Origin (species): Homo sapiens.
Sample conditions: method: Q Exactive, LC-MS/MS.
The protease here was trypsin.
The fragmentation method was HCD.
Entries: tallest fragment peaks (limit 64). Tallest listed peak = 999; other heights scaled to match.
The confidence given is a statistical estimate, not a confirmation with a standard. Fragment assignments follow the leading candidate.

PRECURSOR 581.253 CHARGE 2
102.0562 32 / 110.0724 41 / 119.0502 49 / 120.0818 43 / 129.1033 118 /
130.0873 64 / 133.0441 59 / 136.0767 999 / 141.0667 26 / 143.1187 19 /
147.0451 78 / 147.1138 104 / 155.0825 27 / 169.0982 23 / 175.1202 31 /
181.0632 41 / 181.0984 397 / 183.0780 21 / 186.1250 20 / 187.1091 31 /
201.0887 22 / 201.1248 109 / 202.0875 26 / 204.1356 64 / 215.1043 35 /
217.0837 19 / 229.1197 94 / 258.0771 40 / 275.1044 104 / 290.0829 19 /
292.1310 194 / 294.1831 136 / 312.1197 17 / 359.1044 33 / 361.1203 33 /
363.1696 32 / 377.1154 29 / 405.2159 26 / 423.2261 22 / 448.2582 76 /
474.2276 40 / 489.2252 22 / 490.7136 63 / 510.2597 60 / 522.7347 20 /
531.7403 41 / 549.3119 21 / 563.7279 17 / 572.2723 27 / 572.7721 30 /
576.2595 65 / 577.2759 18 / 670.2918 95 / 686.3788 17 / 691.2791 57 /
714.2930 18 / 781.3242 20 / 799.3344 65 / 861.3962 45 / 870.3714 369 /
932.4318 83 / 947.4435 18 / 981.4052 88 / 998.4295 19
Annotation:
| m/z | ion |
|---|---|
| 147.1138 | y1 |
| 294.1831 | y2 |
| 423.2261 | y3 |
| 510.2597 | y4 |
| 670.2918 | y5 |
| 799.3344 | y6 |
| 870.3714 | y7 |
| 998.4295 | y8 |
| 292.1310 | b2 |
| 363.1696 | b3 |
| 129.1033 | y1-H2O |
| 130.0873 | y1-NH3 |
| 405.2159 | y3-H2O |
| 781.3242 | y6-H2O |
| 981.4052 | y8-NH3 |
| 490.7136 | y8-H2O++ |
| 275.1044 | b2-NH3 |
| 183.0780 | internal AE-H2O |
| 201.0887 | internal AE |
| 217.0837 | internal SQ[Deamidated] |
| 290.0829 | internal EC[Carbamidomethyl] |
| 359.1044 | internal EC[Carbamidomethyl]S-H2O |
| 361.1203 | internal AEC[Carbamidomethyl] |
| 377.1154 | internal EC[Carbamidomethyl]S |
| 102.0562 | Imm-E |
| 120.0818 | Imm-F |
| 133.0441 | Imm-C(cam) |
| 136.0767 | Imm-Y |
Matches:
1. YQAEC[Carbamidomethyl]SQ[Deamidated]FK	0.99
Explained intensity: 62% | Residues the ladder does not order: none